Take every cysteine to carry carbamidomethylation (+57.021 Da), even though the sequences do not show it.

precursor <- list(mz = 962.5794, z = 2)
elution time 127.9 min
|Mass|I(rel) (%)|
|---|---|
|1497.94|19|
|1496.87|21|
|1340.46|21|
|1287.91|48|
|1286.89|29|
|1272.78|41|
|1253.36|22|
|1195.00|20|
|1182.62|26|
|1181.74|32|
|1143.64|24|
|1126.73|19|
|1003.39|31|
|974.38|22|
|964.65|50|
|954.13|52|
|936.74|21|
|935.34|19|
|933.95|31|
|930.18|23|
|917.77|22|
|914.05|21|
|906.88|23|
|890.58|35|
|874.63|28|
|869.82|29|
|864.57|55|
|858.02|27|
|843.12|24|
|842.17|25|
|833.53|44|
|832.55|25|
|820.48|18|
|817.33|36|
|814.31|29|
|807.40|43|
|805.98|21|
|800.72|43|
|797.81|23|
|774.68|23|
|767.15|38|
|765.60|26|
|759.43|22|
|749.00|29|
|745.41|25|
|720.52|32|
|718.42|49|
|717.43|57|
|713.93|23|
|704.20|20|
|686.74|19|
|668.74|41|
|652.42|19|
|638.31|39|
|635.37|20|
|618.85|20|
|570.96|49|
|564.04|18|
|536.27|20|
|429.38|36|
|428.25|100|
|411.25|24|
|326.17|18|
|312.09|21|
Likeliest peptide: no reliable match
Measured neutral mass: 1923.144 Da

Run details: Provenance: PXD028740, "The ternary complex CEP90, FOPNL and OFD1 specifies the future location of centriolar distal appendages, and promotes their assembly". Species: Homo sapiens. Conditions of this sample: strain: HEK293 Flp-In T-REx; material: centrosome-nucleus complexes; extract: streptavidin pull-down (BioID). Proteins were proteolysed with trypsin. Instrument used: Orbitrap Fusion. Fragmentation used: CID. Fragments were measured at unit resolution, so match them within 0.5 m/z.